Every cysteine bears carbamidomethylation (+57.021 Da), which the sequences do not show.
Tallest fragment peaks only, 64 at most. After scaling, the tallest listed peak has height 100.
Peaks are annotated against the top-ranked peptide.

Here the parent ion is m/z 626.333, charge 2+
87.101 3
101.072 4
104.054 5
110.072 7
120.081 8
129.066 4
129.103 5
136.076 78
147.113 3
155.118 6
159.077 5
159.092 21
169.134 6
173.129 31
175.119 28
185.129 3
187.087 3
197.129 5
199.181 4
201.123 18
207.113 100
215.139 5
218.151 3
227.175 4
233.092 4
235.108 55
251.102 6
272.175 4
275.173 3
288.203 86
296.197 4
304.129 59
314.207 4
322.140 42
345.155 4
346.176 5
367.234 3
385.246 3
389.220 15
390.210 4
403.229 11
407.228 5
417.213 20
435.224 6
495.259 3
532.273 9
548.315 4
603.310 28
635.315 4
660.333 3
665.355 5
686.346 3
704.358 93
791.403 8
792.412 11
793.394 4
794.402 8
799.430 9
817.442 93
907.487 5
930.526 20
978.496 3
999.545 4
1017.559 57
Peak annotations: y1+ (175.119), y2+ (288.203), y3+ (403.229), y4+ (532.273), y5+ (603.310), y6+ (704.358), y7+ (817.442), y8+ (930.526), y9+ (1017.559), b2+ (235.108), b3+ (322.140), b4+ (435.224), y6-H2O+ (686.346), y7-H2O+ (799.430), y9-H2O+ (999.545), b3-H2O+ (304.129), b4-H2O+ (417.213), a2+ (207.113), a4+ (407.228), SI-CO internal (173.129), LT-H2O internal (197.129), IL-CO internal (199.181), SI internal (201.123), LT internal (215.139), IL internal (227.175), YS-H2O internal (233.092), YS internal (251.102), SIL-H2O internal (296.197), SIL internal (314.207), Imm-Y (136.076)
Best hit: AYSILTAEDLR
Estimated probability: 99%
PTMs: none; Elemental formula: C55H90N14O19; Share of listed intensity explained: 83%; Bonds covered: 9 of 10; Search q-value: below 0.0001; Source protein: TonB-dependent receptor (Pden_4382, A1BAA2); Protein's organism: Paracoccus denitrificans; Precursor neutral mass: 1250.651 Da; Order not shown by the fragments: A1-Y2

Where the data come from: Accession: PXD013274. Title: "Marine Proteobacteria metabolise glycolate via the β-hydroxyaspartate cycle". The material is from Paracoccus denitrificans PD1222. Conditions of this sample: strain: PD1222; material: cells; time: mid-exponential phase; extract: SDS lysate, tryptic peptides (SP3). The proteins underwent trypsin digestion. Acquisition was done on Q Exactive.